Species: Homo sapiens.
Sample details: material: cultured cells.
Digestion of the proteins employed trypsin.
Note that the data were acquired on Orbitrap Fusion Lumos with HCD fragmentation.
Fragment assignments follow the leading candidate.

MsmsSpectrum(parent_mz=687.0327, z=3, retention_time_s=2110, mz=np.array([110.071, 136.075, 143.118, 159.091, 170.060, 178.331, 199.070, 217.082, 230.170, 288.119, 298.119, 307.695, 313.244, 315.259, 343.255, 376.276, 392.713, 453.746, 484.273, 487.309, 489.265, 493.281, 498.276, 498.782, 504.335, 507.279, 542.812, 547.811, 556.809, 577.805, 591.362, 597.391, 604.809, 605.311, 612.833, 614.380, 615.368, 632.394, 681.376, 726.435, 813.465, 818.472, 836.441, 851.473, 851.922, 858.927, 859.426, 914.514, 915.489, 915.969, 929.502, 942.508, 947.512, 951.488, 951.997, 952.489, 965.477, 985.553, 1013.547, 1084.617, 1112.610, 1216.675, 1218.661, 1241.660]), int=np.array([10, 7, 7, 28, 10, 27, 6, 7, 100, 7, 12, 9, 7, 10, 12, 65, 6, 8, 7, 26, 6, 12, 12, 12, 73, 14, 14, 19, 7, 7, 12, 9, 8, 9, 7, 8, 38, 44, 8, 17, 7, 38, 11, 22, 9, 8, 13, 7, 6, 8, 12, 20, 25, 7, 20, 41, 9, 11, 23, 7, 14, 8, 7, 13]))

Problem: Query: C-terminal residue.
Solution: K (lysine).

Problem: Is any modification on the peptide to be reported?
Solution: Yes, namely a TMT 6/10/11-plex tag on the N-terminus and a TMT 6/10/11-plex tag on K13.

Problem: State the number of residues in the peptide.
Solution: 13 residues.

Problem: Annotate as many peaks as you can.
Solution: y1 +K(+229.16) = 376.276, y3 +TN = 591.362, y5 +PY = 851.473, y7^2+ +SR = 547.811, y12^2+ = 858.927, b1 +(+229.16)-L = 343.255, b5 = 836.441, b6 +E = 965.477, b8^2+ +SR = 604.809, a1 = 315.259, imm. Y = 136.075, cleaved tag = 230.170, b8^2+ M+1 = 605.311, y12^2+ M+1 = 859.426

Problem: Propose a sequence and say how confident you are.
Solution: (+229.16)-LYNSEESRPYTNK(+229.16) (confident)

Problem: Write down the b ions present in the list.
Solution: b1, b5, b6 and b8.